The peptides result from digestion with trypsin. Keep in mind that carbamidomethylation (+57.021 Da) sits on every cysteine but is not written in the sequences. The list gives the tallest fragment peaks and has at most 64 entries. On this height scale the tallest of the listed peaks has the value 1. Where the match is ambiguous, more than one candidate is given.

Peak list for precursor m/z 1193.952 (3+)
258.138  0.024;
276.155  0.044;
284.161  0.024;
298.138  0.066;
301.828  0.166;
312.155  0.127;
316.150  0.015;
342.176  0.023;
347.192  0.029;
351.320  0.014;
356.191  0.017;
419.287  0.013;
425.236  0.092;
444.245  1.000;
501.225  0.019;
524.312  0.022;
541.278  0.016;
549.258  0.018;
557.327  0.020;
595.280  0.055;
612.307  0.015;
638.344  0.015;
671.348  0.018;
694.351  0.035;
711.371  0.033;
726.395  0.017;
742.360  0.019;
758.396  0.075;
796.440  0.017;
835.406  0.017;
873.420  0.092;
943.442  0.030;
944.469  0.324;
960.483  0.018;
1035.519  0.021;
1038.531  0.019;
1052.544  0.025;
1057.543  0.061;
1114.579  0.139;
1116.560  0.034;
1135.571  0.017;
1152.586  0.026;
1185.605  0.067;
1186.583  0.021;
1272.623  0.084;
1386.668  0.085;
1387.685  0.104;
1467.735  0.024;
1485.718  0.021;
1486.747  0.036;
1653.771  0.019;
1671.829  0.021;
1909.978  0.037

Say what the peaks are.
y_2 at 276.155, y_3 at 347.192, y_4 at 444.245, y_5 at 557.327, y_7 at 758.396, y_8 at 873.420, y_9 at 944.469, y_10 at 1057.543, y_11 at 1114.579, y_12 at 1185.605, y_13 at 1272.623, y_14 at 1386.668, y_19 at 1909.978, b_4 at 356.191, b_6 at 541.278, b_7 at 612.307, b_8 at 711.371, b_11 at 1052.544, y_15-H2O at 1467.735, b_7-NH3 at 595.280, b_8-NH3 at 694.351, b_11-NH3 at 1035.519, internal PAE at 298.138, internal PDV at 312.155, internal VQN at 342.176, internal PDVL at 425.236, internal PDVLVN at 638.344

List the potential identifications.
GNAINAAVQNVVDLYGAPDVLVNSAGIADSNIPAEK
Conf.: 99%

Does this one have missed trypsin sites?
Zero.

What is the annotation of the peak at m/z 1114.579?
That peak, m/z 1114.579, is y_11: the last 11 residues (GIADSNIPAEK), charge 1+.

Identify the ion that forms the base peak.
The peak at m/z 444.245 comes from y_4, that is, the last 4 residues (PAEK), charge 1+.